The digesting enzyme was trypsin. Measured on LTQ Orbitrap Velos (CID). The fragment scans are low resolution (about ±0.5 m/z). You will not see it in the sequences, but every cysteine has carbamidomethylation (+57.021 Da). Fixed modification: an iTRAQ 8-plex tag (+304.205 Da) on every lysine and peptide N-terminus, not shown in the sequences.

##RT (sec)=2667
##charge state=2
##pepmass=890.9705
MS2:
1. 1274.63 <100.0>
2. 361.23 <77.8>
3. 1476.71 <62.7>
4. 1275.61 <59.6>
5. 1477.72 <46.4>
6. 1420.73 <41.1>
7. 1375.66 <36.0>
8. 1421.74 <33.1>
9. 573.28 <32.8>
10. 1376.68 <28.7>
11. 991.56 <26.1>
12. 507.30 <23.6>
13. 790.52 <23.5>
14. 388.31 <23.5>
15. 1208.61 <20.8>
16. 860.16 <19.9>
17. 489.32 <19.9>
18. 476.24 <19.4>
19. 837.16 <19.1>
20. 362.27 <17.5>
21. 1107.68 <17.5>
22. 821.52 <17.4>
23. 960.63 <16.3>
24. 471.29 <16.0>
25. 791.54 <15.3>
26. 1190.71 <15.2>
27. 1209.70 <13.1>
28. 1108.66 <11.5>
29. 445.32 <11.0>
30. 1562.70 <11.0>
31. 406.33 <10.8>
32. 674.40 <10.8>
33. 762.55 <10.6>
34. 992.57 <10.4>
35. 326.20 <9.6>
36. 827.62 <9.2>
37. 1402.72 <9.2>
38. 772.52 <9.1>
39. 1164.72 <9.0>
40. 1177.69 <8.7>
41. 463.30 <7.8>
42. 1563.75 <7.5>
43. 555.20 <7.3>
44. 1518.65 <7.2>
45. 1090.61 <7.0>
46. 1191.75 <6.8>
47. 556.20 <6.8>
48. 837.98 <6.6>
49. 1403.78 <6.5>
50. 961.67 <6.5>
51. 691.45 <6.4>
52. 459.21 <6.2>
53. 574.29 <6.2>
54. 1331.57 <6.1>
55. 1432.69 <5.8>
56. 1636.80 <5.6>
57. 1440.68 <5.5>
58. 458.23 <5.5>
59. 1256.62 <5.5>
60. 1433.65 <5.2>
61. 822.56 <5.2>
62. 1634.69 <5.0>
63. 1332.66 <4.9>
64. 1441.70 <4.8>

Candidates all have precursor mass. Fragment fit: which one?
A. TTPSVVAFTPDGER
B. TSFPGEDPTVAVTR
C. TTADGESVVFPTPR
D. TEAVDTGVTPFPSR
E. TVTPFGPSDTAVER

A, which is TTPSVVAFTPDGER. Per candidate, the matched b and y ions number 19 for A, 2 for B, 5 for C, 5 for D and 3 for E.

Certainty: 99%
Assigned peaks:
1274.63  y12
361.23  y3
1275.61  y12 isotope
1420.73  b11
1375.66  y13
1421.74  b11 isotope
573.28  y5
1376.68  y13 isotope
991.56  y9
507.30  b2
790.52  b5
1208.61  b9
489.32  b2-H2O
476.24  y4
362.27  y3 isotope
1107.68  b8
821.52  y7
960.63  b7
791.54  b5 isotope
1190.71  b9-H2O
1209.70  b9 isotope
1108.66  b8 isotope
406.33  b1
674.40  y6
762.55  a5
992.57  y9 isotope
1402.72  b11-H2O
772.52  b5-H2O
1177.69  y11
555.20  y5-H2O
1090.61  y10
1191.75  b9-H2O isotope
961.67  b7 isotope
691.45  b4
459.21  y4-NH3
574.29  y5 isotope
458.23  y4-H2O
1256.62  y12-H2O
822.56  y7 isotope